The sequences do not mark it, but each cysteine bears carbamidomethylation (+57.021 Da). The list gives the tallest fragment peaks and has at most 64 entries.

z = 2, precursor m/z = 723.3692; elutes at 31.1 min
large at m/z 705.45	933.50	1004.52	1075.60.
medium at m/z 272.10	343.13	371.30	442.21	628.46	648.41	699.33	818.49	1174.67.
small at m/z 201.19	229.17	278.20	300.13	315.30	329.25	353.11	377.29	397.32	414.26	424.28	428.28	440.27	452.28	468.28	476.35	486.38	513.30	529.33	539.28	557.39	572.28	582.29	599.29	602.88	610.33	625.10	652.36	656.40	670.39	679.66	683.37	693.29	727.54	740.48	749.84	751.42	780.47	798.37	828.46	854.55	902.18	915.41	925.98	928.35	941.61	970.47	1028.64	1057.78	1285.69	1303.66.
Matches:
1. AAEVAADIGGDVVMK - near certain, 99%
Chemical formula: C61H104N16O22S
Calculated mass: 1444.7232 Da
Mass error: +0.5 ppm
Intensity explained: 73%
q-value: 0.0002
Measured neutral mass: 1444.724 Da
Residues the ladder does not order: G10-D11, M14-K15
What each peak is: 272.10 = b3; 278.20 = y2; 343.13 = a4; 371.30 = b4; 377.29 = y3; 414.26 = a5; 424.28 = b5-H2O; 442.21 = b5; 476.35 = y4; 513.30 = b6; 610.33 = b7-H2O; 628.46 = b7; 648.41 = y6; 652.36 = y13^2; 705.45 = y7; 780.47 = b9-H2O; 798.37 = b9; 818.49 = y8; 933.50 = y9; 970.47 = b11; 1004.52 = y10; 1075.60 = y11; 1174.67 = y12; 1285.69 = y13-H2O; 1303.66 = y13

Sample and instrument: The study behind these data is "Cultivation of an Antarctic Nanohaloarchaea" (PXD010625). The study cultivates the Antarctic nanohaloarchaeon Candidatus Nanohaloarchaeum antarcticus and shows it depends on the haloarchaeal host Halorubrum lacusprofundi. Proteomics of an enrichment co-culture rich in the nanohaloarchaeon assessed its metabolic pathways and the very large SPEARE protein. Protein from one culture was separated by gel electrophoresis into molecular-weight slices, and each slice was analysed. The sample: run type: fraction series; organism: Candidatus Nanohaloarchaeum antarcticus with Halorubrum lacusprofundi (enrichment co-culture); material: cells (whole cell protein extract); extract: SDS-PAGE gel slice, in-gel trypsin digest; fraction: gel slice 95-175 kDa. Protease for the digest: trypsin. The instrument was Orbitrap Fusion Lumos. Fragment m/z values are accurate only to about 0.5.